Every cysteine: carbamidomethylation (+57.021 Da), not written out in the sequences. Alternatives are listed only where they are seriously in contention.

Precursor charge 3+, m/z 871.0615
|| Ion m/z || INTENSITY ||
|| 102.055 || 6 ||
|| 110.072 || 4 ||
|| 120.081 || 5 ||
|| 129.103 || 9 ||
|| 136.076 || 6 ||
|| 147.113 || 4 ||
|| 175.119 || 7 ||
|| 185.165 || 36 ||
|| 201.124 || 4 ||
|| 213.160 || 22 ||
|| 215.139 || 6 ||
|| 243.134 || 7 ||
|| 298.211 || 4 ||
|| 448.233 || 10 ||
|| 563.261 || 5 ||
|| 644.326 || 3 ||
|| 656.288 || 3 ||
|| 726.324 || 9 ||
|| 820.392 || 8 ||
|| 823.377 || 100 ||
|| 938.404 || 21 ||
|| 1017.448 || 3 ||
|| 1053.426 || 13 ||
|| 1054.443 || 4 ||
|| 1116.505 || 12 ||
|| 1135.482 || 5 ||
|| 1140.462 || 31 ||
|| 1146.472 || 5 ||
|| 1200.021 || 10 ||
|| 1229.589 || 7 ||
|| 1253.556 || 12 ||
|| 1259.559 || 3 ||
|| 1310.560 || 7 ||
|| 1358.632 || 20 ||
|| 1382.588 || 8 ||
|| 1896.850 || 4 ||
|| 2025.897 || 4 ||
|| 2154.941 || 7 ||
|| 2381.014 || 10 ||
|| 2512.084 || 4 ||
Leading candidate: VLEDEEGSKEIELSDDPYDCIR
P(correct): 99%
Modifications: only the fixed ones
Elemental formula: C109H171N27O45S
Error: -0.6 ppm
Matched intensity: 86%
Source protein: Ribosomal RNA-processing protein 42 (EXOSC7, A0A8V0Z0X7)
Protein's organism: Gallus gallus
Neutral mass: 2610.163 Da
Residues whose order the peaks leave open: G7-E10, C20-I21
Identified fragments: 823.377 = y_6 | 185.165 = a_2 | 1140.462 = y_9 | 213.160 = b_2 | 938.404 = y_7 | 1358.632 = b_12 | 1053.426 = y_8 | 1253.556 = y_10 | 1116.505 = b_10 | 448.233 = y_3 | 1200.021 = y_20 2+ | 2381.014 = y_20-H2O | 726.324 = y_5 | 1382.588 = y_11 | 175.119 = y_1 | 1229.589 = b_11 | 243.134 = LE internal | 2154.941 = y_18 | 136.076 = immonium Y | 215.139 = LE-CO internal | 102.055 = immonium E | 563.261 = y_4 | 1135.482 = y_19 2+ | 1896.850 = y_16 | 2512.084 = y_21 | 2025.897 = y_17 | 201.124 = LS internal

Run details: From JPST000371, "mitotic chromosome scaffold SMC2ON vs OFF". Species sampled: Gallus gallus. The protease used was trypsin. The instrument was LTQ Orbitrap Velos.